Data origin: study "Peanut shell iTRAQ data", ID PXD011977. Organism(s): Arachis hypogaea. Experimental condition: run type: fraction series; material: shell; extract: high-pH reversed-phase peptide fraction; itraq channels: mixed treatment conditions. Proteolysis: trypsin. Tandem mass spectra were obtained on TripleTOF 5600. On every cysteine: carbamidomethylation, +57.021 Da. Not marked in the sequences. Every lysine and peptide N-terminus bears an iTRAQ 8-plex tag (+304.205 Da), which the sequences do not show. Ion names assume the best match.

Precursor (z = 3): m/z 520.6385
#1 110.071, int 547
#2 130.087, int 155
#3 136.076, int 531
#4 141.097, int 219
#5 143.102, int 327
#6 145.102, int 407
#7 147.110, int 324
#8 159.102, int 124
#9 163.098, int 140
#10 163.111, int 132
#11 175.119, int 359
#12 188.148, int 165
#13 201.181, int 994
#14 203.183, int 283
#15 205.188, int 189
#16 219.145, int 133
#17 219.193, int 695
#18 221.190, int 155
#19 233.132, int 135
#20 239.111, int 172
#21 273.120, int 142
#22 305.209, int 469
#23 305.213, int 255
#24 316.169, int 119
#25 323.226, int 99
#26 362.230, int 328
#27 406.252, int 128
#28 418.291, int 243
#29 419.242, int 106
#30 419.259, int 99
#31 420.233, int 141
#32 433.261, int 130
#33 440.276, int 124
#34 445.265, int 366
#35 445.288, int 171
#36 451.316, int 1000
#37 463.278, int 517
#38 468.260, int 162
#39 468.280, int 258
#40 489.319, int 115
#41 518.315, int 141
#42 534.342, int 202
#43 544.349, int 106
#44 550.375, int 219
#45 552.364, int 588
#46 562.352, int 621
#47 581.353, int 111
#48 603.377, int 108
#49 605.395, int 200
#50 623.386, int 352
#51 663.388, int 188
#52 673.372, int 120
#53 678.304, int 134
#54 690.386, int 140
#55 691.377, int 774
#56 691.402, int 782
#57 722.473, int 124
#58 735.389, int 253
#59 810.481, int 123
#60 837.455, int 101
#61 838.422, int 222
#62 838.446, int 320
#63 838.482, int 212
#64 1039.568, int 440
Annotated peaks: 451.316 = y(1), 552.364 = y(2), 623.386 = y(3), 722.473 = y(4), 362.230 = b(1), 463.278 = b(2), 562.352 = b(3), 691.402 = b(4), 838.446 = b(5), 605.395 = y(3)-H2O, 445.265 = b(2)-H2O, 544.349 = b(3)-H2O, 673.372 = b(4)-H2O, 534.342 = a(3), 663.388 = a(4), 305.213 = intact tag
Interpretation: GTVEFVATK (high)
Monoisotopic mass: 1558.9180 Da; Cleavages seen: 8 of 8; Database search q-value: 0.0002; Observed mass: 1558.894 Da